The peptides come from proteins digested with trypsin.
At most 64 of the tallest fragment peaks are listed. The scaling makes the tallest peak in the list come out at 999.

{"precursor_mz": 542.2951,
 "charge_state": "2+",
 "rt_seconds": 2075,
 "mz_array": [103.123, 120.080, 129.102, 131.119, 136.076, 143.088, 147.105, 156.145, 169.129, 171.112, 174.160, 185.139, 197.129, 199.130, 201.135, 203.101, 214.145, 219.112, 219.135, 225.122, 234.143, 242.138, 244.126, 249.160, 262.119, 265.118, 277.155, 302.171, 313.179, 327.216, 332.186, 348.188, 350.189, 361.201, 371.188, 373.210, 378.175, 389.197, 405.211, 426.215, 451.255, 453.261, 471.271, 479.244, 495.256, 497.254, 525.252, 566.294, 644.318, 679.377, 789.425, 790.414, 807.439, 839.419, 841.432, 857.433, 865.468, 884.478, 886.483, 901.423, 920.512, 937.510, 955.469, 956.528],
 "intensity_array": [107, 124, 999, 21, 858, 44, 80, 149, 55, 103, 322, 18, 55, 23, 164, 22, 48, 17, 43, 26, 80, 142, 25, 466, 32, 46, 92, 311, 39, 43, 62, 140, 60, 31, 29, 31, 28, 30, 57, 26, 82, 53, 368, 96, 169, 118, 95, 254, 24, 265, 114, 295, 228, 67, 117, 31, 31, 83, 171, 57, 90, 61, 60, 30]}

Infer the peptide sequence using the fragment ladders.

From precursor m/z 542.2951 and charge 2+, the neutral mass comes to 1082.576 Da.

y ions: C-terminus first, starting mass water plus a proton (19.018):
y2 234.143: +215.125 = possibly K + S (order not shown)
y3 348.188: +114.045 = N
y4 495.256: +147.068 = F
y5 566.294: +71.038 = A
y6 679.377: +113.083 = L/I
y7 807.439: +128.062 = Q
y8 920.512: +113.073 = L/I
Difference between MH+ and the last y ion: 163.07 = Y

b series read N-terminus first; origin at a proton (1.007):
b2 277.155: +276.148 = possibly L/I + Y (order not shown)
b3 405.211: +128.056 = Q

Together the steps give YLQLAFN[215.125], with each open stretch written as its mass. Any L could be I.

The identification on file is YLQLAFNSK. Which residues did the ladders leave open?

215.125 Da is SK, whose residues add up to 215.127.
Calculated mass 1082.576 Da; observed 1082.576 Da.

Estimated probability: 99%
Fragment ions: 120.080: immonium F, 129.102: y1-H2O, 136.076: immonium Y, 219.112: int. AF, 234.143: y2, 249.160: a2, 262.119: int. FN, 277.155: b2, 348.188: y3, 405.211: b3, 495.256: y4, 566.294: y5, 679.377: y6, 789.425: y7-H2O, 790.414: y7-NH3, 807.439: y7, 920.512: y8